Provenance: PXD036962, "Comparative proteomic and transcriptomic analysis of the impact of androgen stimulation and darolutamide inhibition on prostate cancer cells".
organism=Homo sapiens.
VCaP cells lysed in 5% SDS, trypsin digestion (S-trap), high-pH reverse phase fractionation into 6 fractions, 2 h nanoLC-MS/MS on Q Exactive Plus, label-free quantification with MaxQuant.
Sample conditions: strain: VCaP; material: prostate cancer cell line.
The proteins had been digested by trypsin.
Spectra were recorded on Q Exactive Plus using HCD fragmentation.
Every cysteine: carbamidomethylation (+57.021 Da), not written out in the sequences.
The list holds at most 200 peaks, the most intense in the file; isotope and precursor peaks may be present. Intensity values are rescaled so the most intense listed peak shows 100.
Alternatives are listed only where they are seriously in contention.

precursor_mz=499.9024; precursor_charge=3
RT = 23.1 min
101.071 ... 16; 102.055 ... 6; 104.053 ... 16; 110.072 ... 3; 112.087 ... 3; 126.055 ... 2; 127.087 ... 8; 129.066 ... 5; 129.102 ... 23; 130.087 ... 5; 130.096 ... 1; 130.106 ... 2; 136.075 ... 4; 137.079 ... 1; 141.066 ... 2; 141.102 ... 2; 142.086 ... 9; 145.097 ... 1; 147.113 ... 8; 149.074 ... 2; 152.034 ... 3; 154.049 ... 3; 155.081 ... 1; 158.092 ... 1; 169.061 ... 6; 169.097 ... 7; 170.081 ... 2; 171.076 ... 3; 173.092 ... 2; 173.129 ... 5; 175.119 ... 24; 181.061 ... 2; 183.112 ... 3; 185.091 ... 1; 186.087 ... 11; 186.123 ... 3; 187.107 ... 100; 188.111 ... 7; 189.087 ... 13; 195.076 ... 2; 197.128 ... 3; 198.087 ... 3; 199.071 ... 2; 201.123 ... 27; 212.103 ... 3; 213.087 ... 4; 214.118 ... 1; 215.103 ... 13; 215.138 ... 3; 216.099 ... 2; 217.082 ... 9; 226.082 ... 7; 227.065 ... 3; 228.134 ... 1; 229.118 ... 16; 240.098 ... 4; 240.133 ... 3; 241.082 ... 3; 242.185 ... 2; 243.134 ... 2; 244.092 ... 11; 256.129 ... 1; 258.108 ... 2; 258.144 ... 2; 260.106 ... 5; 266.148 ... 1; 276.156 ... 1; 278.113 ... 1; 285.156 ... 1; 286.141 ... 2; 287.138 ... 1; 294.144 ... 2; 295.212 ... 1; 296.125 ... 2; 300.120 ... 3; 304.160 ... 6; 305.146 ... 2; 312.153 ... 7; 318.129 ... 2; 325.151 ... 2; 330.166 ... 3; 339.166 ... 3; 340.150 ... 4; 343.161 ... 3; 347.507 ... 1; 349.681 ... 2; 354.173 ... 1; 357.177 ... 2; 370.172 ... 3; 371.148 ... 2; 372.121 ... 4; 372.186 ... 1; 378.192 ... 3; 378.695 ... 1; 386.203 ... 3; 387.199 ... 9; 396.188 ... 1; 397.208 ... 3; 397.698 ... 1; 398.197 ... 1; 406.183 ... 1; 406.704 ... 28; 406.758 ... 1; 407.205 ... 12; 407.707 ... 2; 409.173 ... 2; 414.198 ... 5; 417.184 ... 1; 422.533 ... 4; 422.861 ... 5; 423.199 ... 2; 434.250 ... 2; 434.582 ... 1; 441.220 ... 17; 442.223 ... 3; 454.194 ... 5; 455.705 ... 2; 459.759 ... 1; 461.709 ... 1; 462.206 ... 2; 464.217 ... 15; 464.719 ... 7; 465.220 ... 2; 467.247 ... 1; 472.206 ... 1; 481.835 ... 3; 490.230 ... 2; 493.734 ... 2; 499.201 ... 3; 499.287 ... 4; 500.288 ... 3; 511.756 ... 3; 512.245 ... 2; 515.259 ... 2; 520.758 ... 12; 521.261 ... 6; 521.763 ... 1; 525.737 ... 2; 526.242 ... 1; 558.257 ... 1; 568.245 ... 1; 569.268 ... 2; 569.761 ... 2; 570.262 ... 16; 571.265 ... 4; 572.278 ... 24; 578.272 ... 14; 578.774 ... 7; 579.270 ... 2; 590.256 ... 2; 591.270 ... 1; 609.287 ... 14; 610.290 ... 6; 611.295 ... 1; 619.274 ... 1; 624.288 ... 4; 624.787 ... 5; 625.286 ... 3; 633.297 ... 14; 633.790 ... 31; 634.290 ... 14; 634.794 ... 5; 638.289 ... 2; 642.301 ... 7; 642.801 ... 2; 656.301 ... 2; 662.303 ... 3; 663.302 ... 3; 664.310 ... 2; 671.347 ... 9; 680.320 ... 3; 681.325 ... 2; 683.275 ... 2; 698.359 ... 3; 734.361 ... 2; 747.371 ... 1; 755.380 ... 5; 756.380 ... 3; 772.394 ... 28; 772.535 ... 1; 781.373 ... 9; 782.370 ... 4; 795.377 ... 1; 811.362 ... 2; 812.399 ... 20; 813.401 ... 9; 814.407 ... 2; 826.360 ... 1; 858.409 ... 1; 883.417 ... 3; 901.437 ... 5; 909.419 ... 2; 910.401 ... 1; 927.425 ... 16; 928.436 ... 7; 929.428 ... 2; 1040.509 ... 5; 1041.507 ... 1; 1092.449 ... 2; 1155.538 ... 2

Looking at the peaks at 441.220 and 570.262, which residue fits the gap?
The distance between the peaks is 129.042, which fits the residue mass of glutamate (E), 129.043.

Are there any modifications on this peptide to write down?
No reportable modification.

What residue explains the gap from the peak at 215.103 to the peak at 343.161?
The gap amounts to 128.058; the matching residue is glutamine (Q) at residue mass 128.059.

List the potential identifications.
  DVQDLDGGKEHER 99%

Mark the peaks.
101.071 (Imm-Q) | 102.055 (Imm-E) | 110.072 (Imm-H) | 112.087 (Imm-R-NH3) | 158.092 (y1-NH3) | 175.119 (y1) | 186.123 (internal-GK) | 187.107 (a2) | 188.111 (a2 isotope) | 201.123 (internal-DL-CO) | 215.103 (b2) | 216.099 (internal-QD-CO) | 228.134 (internal-VQ) | 229.118 (internal-DL) | 240.133 (internal-KE-H2O) | 244.092 (internal-QD) | 258.144 (internal-KE) | 286.141 (internal-LDG) | 287.138 (y2-NH3) | 304.160 (y2) | 325.151 (b3-H2O) | 343.161 (b3) | 349.681 (y5++) | 357.177 (internal-QDL) | 372.186 (internal-GGKE) | 378.192 (y6++) | 378.695 (y6++ isotope) | 397.698 (y7-H2O++) | 398.197 (y7-H2O++ isotope) | 406.704 (y7++) | 407.205 (y7++ isotope) | 407.707 (y7++ 2nd isotope) | 441.220 (y3) | 442.223 (y3 isotope) | 455.705 (y8-NH3++) | 464.217 (y8++) | 464.719 (y8++ isotope) | 465.220 (y8++ 2nd isotope) | 472.206 (internal-QDLD) | 511.756 (y9-H2O++) | 512.245 (y9-NH3++) | 520.758 (y9++) | 521.261 (y9++ isotope) | 521.763 (y9++ 2nd isotope) | 569.268 (y10-H2O++) | 569.761 (y10-NH3++) | 570.262 (y4) | 571.265 (y4 isotope) | 578.272 (y10++) | 578.774 (y10++ isotope) | 633.297 (y11-H2O++) | 633.790 (y11-NH3++) | 634.290 (y11-NH3++ isotope) | 634.794 (y11-NH3++ 2nd isotope) | 642.301 (y11++) | 642.801 (y11++ isotope) | 698.359 (y5) | 755.380 (y6) | 756.380 (y6 isotope) | 795.377 (y7-NH3) | 812.399 (y7) | 813.401 (y7 isotope) | 814.407 (y7 2nd isotope) | 909.419 (y8-H2O) | 910.401 (y8-NH3) | 927.425 (y8) | 928.436 (y8 isotope) | 1040.509 (y9) | 1041.507 (y9 isotope) | 1155.538 (y10)

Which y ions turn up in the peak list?
y1, y2, y3, y4, y5, y6, y7, y8, y9, y10 and y11.